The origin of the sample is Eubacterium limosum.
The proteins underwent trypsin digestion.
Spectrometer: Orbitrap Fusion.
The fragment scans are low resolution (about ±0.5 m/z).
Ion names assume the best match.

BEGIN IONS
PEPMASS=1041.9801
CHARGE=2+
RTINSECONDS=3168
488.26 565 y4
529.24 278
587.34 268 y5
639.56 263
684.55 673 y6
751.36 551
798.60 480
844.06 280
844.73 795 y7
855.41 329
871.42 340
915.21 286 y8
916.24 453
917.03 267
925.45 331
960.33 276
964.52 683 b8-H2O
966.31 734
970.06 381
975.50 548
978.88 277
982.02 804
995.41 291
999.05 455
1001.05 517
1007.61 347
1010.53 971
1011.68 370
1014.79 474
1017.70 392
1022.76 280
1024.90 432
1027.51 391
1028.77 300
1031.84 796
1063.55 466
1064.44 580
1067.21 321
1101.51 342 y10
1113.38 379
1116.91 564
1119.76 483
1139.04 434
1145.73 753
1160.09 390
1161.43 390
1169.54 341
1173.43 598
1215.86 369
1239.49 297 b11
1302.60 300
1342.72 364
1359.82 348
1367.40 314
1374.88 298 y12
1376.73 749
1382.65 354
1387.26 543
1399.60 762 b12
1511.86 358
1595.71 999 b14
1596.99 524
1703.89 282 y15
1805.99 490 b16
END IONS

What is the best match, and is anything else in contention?
SEYTLDC[+57.0215]LGEAC[+57.0215]PVPLMK (confidence 0.99)

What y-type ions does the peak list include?
y4, y5, y6, y7, y8, y10, y12 and y15.

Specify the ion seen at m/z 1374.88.
The peak at m/z 1374.88 is y12: the last 12 residues (CLGEACPVPLMK), charge 1+.

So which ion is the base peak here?
m/z 1595.71 is labelled b14, which refers to the first 14 residues (SEYTLDCLGEACPV), charge 1+.

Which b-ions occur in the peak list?
b11, b12, b14 and b16.